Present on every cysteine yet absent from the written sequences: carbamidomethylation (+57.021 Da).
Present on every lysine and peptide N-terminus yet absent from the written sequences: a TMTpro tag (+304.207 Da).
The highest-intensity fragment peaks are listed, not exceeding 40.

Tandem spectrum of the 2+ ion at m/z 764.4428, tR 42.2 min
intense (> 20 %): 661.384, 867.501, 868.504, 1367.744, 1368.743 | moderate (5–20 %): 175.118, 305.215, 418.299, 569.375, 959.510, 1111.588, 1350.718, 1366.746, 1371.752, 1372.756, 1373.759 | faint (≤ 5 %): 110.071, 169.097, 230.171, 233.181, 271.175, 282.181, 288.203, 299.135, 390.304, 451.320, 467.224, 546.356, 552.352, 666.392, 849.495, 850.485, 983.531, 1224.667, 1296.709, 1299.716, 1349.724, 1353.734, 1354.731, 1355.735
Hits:
1. LQDPSNPAIIR: secure
Mods: only the fixed ones | Monoisotopic mass: 1526.8741 Da | Error: -2.0 ppm | Bond coverage: 6 of 10 | Measured neutral mass: 1526.871 Da | Residues the ladder does not order: P4-N6, P7-I9
Matched peaks:
175.118: y1
271.175: y2-NH3
282.181: int. PAI
288.203: y2
299.135: int. PSN
305.215: whole tag
390.304: a1
418.299: b1
467.224: int. PSNPA
546.356: b2
552.352: y5-NH3
569.375: y5
661.384: b3
666.392: y6-NH3
849.495: y8-H2O
867.501: y8
959.510: b6

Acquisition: Sample organism: Homo sapiens. Sample details: material: cells. Proteolysis was carried out with trypsin. These are HCD spectra.